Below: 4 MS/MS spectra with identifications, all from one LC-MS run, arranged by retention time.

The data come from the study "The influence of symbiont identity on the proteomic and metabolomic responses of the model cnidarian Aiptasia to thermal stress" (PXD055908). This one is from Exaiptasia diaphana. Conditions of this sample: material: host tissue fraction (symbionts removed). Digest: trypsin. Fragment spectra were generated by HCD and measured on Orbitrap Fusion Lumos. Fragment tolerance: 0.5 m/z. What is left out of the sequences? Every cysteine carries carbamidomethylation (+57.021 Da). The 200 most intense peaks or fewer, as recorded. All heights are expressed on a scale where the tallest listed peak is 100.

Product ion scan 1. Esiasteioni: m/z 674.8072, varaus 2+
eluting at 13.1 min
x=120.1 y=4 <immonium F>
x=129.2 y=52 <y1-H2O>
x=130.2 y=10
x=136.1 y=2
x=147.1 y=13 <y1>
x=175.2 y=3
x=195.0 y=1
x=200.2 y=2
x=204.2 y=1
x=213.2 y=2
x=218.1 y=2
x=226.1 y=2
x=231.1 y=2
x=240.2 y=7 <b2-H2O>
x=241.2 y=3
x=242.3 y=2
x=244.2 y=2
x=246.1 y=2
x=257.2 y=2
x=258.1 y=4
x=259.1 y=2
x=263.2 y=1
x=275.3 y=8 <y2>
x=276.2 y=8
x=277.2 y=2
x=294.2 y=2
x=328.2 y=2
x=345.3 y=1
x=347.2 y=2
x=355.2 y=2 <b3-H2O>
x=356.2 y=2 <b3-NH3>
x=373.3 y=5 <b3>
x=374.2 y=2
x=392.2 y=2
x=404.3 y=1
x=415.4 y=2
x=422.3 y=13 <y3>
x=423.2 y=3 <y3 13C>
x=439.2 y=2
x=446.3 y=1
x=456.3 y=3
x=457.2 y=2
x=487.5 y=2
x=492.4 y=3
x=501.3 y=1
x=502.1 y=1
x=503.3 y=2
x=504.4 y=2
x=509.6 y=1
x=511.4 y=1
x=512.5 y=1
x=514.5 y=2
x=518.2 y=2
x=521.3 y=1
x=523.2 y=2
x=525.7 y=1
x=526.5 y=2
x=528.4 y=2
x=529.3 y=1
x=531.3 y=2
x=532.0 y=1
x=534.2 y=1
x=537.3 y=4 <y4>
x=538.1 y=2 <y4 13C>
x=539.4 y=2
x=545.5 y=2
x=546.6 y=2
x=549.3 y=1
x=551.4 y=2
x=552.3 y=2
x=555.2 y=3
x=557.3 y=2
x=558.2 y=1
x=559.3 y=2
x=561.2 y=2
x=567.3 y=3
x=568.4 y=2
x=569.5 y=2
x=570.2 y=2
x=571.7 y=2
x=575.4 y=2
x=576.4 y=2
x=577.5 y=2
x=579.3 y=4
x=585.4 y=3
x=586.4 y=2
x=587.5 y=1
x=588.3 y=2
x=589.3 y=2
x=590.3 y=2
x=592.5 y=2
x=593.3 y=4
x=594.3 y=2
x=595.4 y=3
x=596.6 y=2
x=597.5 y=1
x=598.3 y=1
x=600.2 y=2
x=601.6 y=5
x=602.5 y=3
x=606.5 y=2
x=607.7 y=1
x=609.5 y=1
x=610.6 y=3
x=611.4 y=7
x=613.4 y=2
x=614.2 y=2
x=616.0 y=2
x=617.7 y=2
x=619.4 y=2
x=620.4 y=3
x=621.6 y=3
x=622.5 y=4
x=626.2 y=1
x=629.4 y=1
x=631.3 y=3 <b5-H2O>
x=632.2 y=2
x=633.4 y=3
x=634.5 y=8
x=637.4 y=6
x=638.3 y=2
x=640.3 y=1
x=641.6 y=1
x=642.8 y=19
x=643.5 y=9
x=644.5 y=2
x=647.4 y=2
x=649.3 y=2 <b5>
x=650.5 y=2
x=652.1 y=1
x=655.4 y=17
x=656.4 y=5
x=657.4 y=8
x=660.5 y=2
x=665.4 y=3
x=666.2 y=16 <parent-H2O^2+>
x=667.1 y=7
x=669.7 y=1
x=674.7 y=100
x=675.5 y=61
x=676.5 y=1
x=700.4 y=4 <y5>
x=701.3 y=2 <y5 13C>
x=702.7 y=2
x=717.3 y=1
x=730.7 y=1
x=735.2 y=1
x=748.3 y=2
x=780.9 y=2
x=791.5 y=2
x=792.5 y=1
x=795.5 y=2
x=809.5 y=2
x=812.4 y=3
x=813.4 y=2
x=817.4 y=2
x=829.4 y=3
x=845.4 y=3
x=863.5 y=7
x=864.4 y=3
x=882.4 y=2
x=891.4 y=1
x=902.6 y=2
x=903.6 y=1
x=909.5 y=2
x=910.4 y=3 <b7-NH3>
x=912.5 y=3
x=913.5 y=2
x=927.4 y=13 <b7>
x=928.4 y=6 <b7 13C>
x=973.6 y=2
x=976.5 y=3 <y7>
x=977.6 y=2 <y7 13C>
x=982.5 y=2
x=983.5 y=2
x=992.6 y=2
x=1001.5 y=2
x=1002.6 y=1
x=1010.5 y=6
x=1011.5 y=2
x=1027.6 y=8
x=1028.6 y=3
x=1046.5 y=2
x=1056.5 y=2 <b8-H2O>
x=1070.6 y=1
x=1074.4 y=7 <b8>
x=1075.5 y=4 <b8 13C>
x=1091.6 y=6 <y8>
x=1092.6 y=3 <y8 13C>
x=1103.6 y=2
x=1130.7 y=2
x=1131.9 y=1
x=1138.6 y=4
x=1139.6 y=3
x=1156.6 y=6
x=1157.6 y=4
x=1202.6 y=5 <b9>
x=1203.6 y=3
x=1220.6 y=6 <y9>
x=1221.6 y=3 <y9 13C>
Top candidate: KEDM(ox)EYDFKK (99%)

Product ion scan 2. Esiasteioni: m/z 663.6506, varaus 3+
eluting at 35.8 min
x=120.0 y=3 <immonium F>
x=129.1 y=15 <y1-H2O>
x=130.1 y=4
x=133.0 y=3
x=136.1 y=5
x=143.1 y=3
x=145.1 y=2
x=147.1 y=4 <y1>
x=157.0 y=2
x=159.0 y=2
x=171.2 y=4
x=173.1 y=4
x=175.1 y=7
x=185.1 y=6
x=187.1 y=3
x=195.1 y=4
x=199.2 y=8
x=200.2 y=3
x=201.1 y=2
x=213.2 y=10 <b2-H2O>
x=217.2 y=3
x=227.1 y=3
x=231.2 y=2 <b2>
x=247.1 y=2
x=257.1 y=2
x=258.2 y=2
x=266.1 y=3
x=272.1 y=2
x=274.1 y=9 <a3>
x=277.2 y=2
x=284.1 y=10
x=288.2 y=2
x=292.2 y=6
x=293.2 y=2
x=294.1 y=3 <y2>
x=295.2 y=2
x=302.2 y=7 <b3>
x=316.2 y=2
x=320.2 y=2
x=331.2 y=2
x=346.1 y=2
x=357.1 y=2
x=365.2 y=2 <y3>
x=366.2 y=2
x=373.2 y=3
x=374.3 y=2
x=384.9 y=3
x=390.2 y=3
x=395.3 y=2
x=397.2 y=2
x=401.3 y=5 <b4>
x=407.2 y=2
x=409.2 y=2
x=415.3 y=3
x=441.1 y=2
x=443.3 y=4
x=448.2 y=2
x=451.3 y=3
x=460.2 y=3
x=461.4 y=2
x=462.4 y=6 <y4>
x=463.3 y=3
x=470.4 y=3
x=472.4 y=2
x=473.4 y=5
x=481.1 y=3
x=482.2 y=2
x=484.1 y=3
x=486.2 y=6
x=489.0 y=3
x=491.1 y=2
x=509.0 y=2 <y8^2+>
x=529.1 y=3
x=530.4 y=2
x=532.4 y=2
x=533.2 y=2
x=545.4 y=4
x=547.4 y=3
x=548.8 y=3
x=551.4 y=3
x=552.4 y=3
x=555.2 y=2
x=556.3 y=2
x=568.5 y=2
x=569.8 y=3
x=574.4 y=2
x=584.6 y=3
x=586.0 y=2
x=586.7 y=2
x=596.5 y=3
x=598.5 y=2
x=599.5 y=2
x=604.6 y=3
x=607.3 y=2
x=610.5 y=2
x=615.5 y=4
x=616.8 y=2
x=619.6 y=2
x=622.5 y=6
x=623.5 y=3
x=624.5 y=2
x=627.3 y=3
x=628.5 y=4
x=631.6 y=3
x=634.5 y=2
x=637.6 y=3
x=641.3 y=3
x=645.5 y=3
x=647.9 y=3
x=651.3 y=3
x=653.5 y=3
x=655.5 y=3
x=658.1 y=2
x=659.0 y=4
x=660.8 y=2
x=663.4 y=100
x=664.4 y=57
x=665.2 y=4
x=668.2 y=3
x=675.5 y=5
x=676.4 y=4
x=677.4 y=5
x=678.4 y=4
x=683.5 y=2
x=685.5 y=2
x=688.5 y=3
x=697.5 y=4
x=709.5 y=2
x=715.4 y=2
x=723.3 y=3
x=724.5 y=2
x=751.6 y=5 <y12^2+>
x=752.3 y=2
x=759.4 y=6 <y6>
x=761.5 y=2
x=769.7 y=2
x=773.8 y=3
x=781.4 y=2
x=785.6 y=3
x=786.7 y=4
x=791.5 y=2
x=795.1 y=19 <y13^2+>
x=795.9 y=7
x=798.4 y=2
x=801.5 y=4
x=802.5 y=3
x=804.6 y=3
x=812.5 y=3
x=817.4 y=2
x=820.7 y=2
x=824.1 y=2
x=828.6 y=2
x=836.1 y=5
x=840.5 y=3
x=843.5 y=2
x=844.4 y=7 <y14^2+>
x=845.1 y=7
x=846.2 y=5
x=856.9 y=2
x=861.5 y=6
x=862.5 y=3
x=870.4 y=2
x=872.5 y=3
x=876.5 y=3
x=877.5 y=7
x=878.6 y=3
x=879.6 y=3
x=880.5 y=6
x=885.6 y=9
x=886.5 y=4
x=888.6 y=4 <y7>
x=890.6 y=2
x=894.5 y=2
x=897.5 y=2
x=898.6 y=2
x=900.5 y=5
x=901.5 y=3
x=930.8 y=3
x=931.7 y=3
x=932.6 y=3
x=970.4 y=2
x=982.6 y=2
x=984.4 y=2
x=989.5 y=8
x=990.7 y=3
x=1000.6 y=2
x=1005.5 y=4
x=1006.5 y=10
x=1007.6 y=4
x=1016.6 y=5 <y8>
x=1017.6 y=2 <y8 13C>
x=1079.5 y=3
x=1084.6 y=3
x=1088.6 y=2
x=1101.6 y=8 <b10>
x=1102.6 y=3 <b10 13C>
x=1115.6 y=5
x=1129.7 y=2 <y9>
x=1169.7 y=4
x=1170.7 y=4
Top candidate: (ac)-STAVSEENIKEHCPAFK (99%)

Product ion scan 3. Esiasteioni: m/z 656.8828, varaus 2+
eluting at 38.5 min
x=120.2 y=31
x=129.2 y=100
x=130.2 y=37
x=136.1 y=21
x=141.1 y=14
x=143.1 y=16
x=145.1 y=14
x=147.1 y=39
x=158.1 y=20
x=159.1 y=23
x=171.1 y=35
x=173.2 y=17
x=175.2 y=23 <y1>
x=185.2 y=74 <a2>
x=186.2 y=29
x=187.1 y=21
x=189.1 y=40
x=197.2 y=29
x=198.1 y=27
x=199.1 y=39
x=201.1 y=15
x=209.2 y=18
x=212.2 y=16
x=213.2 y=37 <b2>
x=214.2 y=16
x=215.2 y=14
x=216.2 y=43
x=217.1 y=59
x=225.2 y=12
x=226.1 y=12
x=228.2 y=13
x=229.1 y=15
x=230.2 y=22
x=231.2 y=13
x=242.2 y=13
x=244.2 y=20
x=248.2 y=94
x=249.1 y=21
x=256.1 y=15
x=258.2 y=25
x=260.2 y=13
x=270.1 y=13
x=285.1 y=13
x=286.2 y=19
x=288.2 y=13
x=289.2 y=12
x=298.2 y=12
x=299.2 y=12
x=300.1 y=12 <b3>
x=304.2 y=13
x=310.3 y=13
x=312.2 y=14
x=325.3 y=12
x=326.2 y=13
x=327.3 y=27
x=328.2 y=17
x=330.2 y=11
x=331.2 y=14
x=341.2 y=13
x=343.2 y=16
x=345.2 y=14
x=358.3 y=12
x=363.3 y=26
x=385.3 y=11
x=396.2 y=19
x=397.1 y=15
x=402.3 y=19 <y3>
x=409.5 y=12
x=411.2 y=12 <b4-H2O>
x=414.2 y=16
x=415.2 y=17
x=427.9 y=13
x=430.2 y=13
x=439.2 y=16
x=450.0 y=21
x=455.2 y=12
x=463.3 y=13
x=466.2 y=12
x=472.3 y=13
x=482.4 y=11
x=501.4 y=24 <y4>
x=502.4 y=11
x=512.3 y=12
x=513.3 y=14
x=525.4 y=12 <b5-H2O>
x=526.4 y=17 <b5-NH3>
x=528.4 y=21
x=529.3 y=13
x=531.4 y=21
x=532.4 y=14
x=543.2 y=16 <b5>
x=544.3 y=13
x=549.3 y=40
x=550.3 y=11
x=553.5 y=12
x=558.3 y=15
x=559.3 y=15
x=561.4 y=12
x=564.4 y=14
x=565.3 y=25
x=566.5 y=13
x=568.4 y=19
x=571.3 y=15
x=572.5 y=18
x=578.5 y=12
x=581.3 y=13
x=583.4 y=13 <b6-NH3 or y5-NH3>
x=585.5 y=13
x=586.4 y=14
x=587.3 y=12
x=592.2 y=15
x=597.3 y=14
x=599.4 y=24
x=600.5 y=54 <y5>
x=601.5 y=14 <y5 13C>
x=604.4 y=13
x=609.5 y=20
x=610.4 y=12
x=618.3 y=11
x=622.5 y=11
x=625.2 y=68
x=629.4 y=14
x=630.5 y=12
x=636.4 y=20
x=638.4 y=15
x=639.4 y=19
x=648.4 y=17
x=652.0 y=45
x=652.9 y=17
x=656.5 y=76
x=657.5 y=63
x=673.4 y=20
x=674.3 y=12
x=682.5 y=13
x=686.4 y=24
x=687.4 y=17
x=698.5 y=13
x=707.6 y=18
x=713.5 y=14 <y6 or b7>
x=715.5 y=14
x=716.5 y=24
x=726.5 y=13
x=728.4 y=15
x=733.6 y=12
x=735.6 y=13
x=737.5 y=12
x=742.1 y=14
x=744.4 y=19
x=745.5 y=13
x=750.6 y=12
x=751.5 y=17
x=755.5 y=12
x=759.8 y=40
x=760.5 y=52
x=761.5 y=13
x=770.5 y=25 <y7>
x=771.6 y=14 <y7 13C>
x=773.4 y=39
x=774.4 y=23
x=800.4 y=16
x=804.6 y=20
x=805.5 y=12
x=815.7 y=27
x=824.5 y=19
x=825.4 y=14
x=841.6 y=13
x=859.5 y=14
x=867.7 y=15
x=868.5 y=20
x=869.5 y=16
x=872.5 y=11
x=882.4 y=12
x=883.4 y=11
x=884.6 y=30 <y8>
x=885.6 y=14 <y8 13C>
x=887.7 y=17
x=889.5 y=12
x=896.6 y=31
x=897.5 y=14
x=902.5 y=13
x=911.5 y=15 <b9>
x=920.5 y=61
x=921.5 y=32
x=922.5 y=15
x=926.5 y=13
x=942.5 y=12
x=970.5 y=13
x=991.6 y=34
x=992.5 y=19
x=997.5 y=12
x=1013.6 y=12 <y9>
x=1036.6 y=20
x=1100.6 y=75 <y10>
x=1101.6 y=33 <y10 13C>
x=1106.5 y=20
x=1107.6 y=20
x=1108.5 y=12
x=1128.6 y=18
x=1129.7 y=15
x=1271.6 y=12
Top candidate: IVSENGIVVINR (90%)

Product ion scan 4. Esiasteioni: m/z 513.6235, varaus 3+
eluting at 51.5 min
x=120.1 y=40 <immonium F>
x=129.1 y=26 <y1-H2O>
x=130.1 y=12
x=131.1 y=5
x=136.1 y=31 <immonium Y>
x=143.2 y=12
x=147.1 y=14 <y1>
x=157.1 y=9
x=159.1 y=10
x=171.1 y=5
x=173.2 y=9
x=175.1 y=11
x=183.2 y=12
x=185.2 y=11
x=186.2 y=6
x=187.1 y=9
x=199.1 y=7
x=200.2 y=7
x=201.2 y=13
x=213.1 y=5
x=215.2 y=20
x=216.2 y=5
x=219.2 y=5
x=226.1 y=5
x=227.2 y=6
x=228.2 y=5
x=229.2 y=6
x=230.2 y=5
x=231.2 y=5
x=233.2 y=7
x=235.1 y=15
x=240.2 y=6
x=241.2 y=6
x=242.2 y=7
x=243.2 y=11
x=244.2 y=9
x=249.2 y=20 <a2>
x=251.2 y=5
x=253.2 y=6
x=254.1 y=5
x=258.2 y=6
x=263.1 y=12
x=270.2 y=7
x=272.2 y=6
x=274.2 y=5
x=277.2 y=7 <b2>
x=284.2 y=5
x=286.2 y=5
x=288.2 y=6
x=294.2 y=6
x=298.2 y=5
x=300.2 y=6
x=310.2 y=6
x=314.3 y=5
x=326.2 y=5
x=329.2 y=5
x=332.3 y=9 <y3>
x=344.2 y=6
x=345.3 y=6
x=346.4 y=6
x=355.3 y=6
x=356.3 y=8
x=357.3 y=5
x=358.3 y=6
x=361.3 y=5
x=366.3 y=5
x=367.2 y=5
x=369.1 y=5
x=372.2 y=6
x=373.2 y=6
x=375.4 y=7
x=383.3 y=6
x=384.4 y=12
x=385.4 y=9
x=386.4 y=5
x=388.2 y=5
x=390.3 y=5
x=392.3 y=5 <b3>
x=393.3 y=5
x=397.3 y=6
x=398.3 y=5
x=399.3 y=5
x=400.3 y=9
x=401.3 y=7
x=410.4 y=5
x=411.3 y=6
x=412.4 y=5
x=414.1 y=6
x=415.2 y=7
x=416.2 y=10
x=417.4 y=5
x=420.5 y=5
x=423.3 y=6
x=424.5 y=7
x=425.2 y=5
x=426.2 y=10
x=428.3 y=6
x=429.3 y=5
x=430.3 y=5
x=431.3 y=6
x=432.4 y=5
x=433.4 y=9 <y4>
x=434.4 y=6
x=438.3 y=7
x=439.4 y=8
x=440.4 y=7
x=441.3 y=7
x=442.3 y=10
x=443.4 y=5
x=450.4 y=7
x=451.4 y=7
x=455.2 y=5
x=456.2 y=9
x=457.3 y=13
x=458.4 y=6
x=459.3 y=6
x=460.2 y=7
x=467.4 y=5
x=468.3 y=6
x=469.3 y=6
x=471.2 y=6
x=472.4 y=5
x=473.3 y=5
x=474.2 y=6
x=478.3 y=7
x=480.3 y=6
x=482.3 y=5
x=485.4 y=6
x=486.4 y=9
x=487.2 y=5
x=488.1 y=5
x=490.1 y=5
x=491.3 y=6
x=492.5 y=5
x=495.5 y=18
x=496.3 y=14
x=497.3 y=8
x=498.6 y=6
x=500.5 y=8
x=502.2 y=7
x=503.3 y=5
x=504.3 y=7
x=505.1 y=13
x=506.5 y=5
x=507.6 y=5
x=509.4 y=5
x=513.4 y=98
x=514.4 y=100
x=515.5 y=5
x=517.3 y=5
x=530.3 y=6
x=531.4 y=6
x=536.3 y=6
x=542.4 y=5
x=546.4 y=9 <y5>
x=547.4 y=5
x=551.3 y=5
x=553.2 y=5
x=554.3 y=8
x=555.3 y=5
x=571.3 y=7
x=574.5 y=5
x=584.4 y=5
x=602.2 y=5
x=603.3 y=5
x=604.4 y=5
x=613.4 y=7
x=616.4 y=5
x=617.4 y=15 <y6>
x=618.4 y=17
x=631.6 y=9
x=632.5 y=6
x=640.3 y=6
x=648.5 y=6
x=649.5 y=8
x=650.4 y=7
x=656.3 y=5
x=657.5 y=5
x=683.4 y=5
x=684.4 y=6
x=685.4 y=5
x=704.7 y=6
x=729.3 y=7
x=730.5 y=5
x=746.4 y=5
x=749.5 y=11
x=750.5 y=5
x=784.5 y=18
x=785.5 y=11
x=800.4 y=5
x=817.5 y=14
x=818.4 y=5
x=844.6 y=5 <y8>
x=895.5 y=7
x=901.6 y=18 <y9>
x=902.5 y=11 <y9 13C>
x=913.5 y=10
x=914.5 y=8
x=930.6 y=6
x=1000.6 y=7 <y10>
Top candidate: LYDFVGNIALTGKK (99%)